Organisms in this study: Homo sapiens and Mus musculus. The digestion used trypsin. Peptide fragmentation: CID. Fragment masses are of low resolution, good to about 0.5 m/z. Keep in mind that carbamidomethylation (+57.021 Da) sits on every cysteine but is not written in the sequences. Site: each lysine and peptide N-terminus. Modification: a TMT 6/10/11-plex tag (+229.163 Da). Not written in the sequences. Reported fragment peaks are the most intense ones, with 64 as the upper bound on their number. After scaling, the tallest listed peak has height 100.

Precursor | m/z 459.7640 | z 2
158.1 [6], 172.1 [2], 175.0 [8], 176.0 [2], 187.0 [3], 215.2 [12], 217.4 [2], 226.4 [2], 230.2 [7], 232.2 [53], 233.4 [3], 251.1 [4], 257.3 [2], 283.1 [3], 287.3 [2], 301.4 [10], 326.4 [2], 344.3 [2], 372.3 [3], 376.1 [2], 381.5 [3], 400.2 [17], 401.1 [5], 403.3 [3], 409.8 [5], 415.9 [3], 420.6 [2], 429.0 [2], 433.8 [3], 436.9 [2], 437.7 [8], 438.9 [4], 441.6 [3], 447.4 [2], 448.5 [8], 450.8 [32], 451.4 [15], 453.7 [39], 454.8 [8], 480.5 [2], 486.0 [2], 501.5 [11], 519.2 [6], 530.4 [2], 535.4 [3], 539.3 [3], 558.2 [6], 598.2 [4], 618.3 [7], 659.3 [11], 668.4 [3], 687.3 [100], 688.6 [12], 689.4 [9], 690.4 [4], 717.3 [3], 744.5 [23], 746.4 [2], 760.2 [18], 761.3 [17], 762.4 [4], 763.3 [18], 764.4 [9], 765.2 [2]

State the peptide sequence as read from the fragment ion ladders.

The precursor is at m/z 459.7640, its charge is 2+, and its neutral mass is 917.513 Da.

y series, C-terminal end first, starting from the mass of water plus a proton (19.018):
y1 175.0: +156.0 = R
y2 232.2: +57.2 = G
y? 519.2: +287.0 = a gap (could be M + R, or T + W, in either order)
y? 618.3: +99.1 = V
From the final y ion to the whole peptide (MH+): 300.2 = A with the terminal +229.16

With a proton (1.007) as the starting point, the b ladder from the N-terminus reads:
b2 400.2: +399.2 = a gap (could be A + V, or G + L/I, after taking off the terminal +229.16, in either order)
b3 501.5: +101.3 = T
b4 558.2: +56.7 = G
b5 687.3: +129.1 = E
b6 744.5: +57.2 = G
Delta (MH+ - H2O - last b): 156.0 = R

The match is AVTGEGR (calculated mass 917.513 Da).

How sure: high, 95%
Assigned peaks: 687.3 = b5, 232.2 = y2, 450.8 = p-H2O++, 744.5 = b6, 400.2 = b2, 215.2 = y2-NH3, 501.5 = b3, 659.3 = a5, 175.0 = y1, 618.3 = y6, 558.2 = b4, 519.2 = y5, 158.1 = y1-NH3, 372.3 = a2